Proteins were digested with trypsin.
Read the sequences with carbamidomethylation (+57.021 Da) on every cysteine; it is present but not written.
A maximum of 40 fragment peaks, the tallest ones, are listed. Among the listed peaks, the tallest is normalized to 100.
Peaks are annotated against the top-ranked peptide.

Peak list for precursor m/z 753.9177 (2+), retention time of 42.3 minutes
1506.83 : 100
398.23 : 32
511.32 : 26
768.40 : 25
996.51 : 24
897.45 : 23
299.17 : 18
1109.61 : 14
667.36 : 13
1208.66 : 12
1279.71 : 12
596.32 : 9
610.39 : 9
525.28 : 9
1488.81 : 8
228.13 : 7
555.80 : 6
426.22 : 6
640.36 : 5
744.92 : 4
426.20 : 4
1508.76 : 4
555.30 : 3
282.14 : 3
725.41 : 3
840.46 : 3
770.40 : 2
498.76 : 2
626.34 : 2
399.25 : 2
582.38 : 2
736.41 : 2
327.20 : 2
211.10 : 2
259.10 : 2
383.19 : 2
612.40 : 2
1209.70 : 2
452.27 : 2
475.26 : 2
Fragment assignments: 426.22 y3, 525.28 y4, 596.32 y5, 667.36 y6, 768.40 y7, 897.45 y8, 996.51 y9, 498.76 y9^2, 1109.61 y10, 555.30 y10^2, 1208.66 y11, 1279.71 y12, 640.36 y12^2, 228.13 b2, 299.17 b3, 398.23 b4, 511.32 b5, 610.39 b6, 282.14 b3-NH3, 744.92 precursor-H2O^2, 1506.83 precursor
Peptide call: NLAVIVETAAVNHR
ID confidence: almost certain, 99%
Mass error: -7.0 ppm
Intensity explained: 87%
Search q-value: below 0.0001
Order not shown by the fragments: N1-L2, N12-R14